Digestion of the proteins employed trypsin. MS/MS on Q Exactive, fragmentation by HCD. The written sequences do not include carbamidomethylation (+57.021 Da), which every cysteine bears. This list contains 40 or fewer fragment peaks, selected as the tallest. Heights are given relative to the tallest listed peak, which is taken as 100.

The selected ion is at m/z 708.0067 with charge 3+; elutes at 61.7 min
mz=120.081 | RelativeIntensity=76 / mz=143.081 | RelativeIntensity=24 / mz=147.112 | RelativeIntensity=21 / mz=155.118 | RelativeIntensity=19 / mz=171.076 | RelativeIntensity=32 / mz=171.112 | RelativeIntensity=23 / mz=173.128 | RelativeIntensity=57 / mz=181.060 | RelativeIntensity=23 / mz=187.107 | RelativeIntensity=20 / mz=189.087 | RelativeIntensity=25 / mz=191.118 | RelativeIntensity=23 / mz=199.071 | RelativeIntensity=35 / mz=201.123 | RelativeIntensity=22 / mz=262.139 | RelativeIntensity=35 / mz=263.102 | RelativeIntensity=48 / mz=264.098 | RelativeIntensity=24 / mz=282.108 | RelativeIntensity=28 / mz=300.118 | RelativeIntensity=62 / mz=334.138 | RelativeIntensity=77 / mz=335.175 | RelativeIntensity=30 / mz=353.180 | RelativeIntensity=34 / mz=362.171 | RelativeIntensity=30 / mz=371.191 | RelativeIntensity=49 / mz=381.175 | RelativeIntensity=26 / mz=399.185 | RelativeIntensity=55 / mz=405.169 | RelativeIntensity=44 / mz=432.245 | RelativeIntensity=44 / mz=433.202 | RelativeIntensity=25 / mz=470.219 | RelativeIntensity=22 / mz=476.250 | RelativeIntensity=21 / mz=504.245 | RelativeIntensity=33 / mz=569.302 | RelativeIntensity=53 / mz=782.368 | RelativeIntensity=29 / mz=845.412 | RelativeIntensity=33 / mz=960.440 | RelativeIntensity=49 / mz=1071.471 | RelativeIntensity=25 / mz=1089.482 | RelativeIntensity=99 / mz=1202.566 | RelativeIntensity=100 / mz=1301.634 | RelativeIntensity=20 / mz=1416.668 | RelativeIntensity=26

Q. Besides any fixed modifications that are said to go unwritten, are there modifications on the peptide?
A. No, there is none to report.

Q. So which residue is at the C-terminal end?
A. Lysine, written K.

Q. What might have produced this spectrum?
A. ESTVAAFDVIEDFEHGIDK [very high, 99%]

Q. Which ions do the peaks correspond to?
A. y10 (1202.566), y9 (1089.482), internal-AFD (334.138), imm. F (120.081), b3-H2O (300.118), internal-TV-CO (173.128), b4-H2O (399.185), y5 (569.302), y8 (960.440), internal-FD (263.102), y4 (432.245), b2-H2O (199.071), y2 (262.139), y7 (845.412), internal-FDV (362.171), y13 2+ (782.368), y12 (1416.668), y9-H2O (1071.471), a2 (189.087), internal-AA (143.081), internal-VA (171.112), internal-TV (201.123), b5-H2O (470.219), y1 (147.112), y11 (1301.634)

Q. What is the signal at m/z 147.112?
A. The ion observed at m/z 147.112 is y1. It represents the last residue (K), charge 1+.